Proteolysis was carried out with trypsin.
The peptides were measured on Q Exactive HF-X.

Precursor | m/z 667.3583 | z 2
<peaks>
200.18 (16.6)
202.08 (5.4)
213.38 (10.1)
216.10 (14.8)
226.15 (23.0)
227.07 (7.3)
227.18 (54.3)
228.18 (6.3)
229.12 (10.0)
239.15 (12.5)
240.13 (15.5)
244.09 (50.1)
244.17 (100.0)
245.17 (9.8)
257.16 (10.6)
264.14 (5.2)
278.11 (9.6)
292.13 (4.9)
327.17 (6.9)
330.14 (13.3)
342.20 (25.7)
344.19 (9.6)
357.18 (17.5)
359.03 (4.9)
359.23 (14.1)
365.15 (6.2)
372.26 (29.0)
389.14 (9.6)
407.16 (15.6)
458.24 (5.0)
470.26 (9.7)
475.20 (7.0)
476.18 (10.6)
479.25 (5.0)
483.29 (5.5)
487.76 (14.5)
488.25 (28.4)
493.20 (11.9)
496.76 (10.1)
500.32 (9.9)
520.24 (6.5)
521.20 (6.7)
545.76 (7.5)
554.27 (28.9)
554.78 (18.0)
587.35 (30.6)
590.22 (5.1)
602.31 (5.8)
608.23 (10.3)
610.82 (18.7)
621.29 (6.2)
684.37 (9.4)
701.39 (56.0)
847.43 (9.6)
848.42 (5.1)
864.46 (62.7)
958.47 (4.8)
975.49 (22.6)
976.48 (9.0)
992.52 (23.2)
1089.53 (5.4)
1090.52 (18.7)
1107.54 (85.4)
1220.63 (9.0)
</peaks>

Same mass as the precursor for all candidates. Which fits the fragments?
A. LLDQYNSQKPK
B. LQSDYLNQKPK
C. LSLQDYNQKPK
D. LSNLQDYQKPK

A
Matched fragment ions of the b and y series: 14 for A, 5 for B, 5 for C and 5 for D.

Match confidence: 0.99
Ions assigned:
202.08 → internal NS
229.12 → internal LD
244.09 → internal DQ
244.17 → y2
257.16 → internal QK
292.13 → internal QY
330.14 → internal NSQ
342.20 → b3
344.19 → internal SQK
372.26 → y3
470.26 → b4
483.29 → y4-NH3
487.76 → y8-H2O^2
488.25 → y8-NH3^2
493.20 → internal QYNS
496.76 → y8^2
500.32 → y4
520.24 → internal LDQY
521.20 → internal DQYN
545.76 → y9-NH3^2
554.27 → y9^2
587.35 → y5
602.31 → y10-NH3^2
610.82 → y10^2
684.37 → y6-NH3
701.39 → y6
847.43 → y7-NH3
864.46 → y7
975.49 → y8-NH3
992.52 → y8
1089.53 → y9-H2O
1090.52 → y9-NH3
1107.54 → y9
1220.63 → y10